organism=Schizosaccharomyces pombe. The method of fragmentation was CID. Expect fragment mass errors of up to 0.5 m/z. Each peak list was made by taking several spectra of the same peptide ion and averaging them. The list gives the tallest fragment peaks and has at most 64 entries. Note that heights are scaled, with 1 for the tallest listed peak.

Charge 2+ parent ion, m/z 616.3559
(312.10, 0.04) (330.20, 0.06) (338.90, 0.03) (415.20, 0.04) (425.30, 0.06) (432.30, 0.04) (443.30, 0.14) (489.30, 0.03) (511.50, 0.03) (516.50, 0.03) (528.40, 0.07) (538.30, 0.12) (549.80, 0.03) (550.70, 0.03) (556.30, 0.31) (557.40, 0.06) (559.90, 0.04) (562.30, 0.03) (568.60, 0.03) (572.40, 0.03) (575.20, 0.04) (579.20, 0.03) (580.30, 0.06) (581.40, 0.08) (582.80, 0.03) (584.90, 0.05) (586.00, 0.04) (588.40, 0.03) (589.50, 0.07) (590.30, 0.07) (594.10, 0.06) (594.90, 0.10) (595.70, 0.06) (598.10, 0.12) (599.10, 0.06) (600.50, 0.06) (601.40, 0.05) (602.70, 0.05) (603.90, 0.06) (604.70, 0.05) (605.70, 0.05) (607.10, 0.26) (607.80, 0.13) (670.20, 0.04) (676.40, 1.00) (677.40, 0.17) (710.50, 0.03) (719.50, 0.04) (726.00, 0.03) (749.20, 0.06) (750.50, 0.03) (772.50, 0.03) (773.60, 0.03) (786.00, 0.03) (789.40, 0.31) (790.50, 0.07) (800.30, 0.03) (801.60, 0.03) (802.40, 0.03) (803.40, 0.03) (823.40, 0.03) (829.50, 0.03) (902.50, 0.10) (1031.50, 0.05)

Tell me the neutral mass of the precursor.
Multiplying (m/z − 1.00728) by 2 gives a neutral mass of 1230.697 Da.

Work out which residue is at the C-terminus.
Arginine (R).

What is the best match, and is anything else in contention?
ISEILPFGSLR
Conf.: 99%

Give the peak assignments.
312.10,b3-H2O
330.20,b3
425.30,b4-H2O
432.30,y4
443.30,b4
538.30,b5-H2O
556.30,b5
557.40,b5 M+1
562.30,y5-NH3
607.10,p-H2O^2+
676.40,y6
677.40,y6 M+1
789.40,y7
790.50,y7 M+1
829.50,a8
902.50,y8
1031.50,y9

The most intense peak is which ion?
The m/z 676.40 peak is y6, meaning the last 6 residues (PFGSLR), charge 1+.

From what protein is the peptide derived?
Lysine--tRNA ligase, mitochondrial (msk1, O74858), residues 519 to 529.

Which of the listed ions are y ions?
y4, y6, y7, y8 and y9.

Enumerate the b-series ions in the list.
b3, b4 and b5.